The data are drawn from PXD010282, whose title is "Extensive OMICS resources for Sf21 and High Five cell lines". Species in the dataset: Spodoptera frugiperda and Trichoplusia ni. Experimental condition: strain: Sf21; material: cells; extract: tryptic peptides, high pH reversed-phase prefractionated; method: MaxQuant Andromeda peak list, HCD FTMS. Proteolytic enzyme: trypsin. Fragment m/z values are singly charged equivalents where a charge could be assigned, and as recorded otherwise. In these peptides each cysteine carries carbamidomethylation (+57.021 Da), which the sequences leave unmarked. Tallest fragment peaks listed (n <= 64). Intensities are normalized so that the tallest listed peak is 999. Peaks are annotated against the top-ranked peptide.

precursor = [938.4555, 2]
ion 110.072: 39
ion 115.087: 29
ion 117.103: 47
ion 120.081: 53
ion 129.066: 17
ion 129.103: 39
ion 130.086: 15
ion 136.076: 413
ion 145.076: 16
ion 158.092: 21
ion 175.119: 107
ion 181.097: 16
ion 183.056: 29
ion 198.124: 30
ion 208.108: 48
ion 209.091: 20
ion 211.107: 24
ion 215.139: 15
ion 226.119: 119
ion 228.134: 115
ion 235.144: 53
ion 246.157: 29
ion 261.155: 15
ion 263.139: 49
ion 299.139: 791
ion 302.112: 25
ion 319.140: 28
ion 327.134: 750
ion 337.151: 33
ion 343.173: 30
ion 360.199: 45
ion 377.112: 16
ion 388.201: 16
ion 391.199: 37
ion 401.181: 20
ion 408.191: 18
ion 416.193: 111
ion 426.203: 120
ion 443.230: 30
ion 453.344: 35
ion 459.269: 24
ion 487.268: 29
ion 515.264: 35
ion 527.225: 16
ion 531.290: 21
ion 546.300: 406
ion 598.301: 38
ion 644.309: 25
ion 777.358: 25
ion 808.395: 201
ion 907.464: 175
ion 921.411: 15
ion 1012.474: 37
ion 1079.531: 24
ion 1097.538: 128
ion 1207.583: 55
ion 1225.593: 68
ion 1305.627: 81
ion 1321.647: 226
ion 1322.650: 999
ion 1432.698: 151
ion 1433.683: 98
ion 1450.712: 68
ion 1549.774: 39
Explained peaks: immonium F 120.081, immonium Y 136.076, y(1)-NH3 158.092, y(1) 175.119, QP-CO internal 198.124, QP internal 226.119, VQ internal 228.134, YV-CO internal 235.144, y(2) 246.157, YV internal 263.139, a(2) 299.139, QW(+3.99) internal 319.140, b(2) 327.134, y(3)-NH3 343.173, y(3) 360.199, YVQ internal 391.199, b(3)-H2O 408.191, PQW(+3.99) internal 416.193, b(3) 426.203, y(4) 459.269, PQW(+3.99)V internal 515.264, y(5) 546.300, PQW(+3.99)VFD internal 777.358, y(7) 808.395, y(8) 907.464, y(9)-H2O 1079.531, y(9) 1097.538, y(10)-H2O 1207.583, y(10) 1225.593, y(11)-NH3 1305.627, y(11) 1322.650, y(12)-H2O 1432.698, y(12)-NH3 1433.683, y(12) 1450.712, y(13) 1549.774
Top hit: YYVQPQW(+3.99)VFDSVNAR - 90%
Monoisotopic mass: 1874.8951 Da | Precursor error: +0.7 ppm | Intensity explained: 85%